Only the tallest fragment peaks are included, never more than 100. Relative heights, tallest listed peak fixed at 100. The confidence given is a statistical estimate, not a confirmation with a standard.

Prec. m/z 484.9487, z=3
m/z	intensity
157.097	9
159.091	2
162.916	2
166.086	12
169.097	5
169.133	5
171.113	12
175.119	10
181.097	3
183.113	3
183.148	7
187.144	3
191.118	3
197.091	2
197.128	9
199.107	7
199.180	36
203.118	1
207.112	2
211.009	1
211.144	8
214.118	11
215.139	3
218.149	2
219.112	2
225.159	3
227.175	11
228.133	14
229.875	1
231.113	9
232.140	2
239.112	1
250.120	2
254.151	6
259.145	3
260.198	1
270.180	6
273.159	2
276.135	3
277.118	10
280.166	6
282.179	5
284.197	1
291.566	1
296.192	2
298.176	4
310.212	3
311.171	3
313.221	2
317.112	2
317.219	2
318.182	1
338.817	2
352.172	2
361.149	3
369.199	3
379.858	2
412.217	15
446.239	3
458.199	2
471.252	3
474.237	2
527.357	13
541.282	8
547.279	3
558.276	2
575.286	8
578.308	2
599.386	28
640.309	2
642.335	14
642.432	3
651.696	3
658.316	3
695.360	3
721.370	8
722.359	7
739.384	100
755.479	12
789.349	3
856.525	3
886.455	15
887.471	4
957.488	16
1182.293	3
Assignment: IIIGVAFPTATHGR
Reliability: 99%
Mods: none
Error: -0.4 ppm
Share of listed intensity explained: 52%
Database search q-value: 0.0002
Precursor neutral mass: 1451.824 Da
Fragment assignments: 175.119 y_1, 232.140 y_2, 369.199 y_3, 541.282 y_5, 642.335 y_6, 739.384 y_7, 886.455 y_8, 957.488 y_9, 227.175 b_2, 352.172 y_3-NH3, 721.370 y_7-H2O, 722.359 y_7-NH3, 199.180 a_2, 157.097 GV internal, 171.113 IG internal, 181.097 PT-H2O internal, 191.118 AF-CO internal, 199.107 PT internal, 219.112 AF internal, 228.133 GVA internal, 239.112 TH internal, 270.180 IGV internal, 284.197 IIG internal, 318.182 VAF internal

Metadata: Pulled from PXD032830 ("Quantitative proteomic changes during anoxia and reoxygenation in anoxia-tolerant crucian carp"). Proteolysis: trypsin. Instrument | Q Exactive.